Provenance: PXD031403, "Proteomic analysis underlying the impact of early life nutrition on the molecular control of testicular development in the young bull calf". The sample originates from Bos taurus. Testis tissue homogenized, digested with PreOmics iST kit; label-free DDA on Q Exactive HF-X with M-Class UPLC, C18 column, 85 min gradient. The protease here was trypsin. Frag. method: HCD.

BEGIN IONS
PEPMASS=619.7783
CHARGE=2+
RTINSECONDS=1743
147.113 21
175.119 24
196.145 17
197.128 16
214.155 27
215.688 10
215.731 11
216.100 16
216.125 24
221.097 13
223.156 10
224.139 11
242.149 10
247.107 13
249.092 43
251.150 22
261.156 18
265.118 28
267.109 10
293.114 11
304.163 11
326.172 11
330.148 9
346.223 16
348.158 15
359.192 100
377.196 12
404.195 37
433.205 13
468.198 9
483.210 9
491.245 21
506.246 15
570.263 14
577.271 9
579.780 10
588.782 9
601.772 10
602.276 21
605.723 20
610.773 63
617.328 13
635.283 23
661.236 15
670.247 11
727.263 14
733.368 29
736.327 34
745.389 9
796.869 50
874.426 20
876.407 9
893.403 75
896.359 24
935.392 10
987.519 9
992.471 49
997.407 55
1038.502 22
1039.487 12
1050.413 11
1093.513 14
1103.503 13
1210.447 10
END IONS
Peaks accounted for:
175.12,y1
377.20,y3
635.28,y5
736.33,y6
896.36,y7
997.41,y8
242.15,b2
224.14,b2-H2O
326.17,b3-NH3
214.16,a2
610.77,precursor-H2O²⁺
Candidate peptides: {"QLTC(cam)TEEMAR": "99%"}
Modifications: carbamidomethylation on C4 | Calculated monoisotopic mass: 1237.5431 Da | Precursor error: -0.9 ppm | Explained intensity: 22% | Bond coverage: 6 of 9 | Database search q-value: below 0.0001 | Source protein: Na(+)/H(+) exchange regulatory cofactor NHE-RF (NHERF2, G3N1L5) | Protein positions: 100-109 | Organism: Bos taurus | Precursor neutral mass: 1237.542 Da
Likely interfering peptide: EYINEC(cam)DSDYHEER [z=3] - b2 293.11, y2 304.16, y3 433.21, y4 570.26, y8 1050.41, y9 1210.45